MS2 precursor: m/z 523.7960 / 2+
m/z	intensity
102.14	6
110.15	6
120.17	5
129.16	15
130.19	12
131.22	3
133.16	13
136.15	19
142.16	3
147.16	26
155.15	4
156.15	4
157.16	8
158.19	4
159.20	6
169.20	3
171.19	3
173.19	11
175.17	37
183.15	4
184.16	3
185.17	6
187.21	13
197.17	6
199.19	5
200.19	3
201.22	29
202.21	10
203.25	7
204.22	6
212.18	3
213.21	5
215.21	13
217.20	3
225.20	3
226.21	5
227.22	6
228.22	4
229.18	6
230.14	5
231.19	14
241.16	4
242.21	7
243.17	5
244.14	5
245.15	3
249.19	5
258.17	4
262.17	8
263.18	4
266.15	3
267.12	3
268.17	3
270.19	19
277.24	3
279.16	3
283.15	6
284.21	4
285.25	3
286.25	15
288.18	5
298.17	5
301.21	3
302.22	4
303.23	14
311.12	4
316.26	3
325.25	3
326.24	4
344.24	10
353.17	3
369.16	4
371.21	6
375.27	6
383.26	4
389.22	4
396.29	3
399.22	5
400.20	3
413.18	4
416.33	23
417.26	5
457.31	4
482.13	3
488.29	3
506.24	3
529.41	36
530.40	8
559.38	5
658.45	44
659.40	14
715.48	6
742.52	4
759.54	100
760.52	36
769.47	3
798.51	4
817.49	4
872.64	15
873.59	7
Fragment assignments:
  147.16 a2
  175.17 y1 or b2
  270.19 b3-H2O
  286.25 y2-NH3
  288.18 b3
  303.23 y2
  371.21 b4-H2O
  389.22 b4
  416.33 y3
  417.26 y3 M+1
  529.41 y4
  530.40 y4 M+1
  658.45 y5
  659.40 y5 M+1
  742.52 y6-NH3
  759.54 y6
  760.52 y6 M+1
  872.64 y7
  873.59 y7 M+1
Suggested sequence: SSITEIIQR
P(correct): 99%
Alternatives: none
PTMs: none
Formula: C44H79N13O16
Precursor mass error: +0.6 ppm
Cleavages seen: 6 of 8
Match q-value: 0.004
Protein's organism: Apis mellifera
Observed mass: 1045.577 Da

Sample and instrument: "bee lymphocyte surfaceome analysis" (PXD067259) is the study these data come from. The sample was prepared from Apis mellifera. Conditions of this sample: material: hemocytes; extract: cell-surface tryptic shaving peptides. The enzyme used for digestion was trypsin. Instrument: Orbitrap Exploris 240, HCD. Fragment m/z values are accurate only to about 0.5.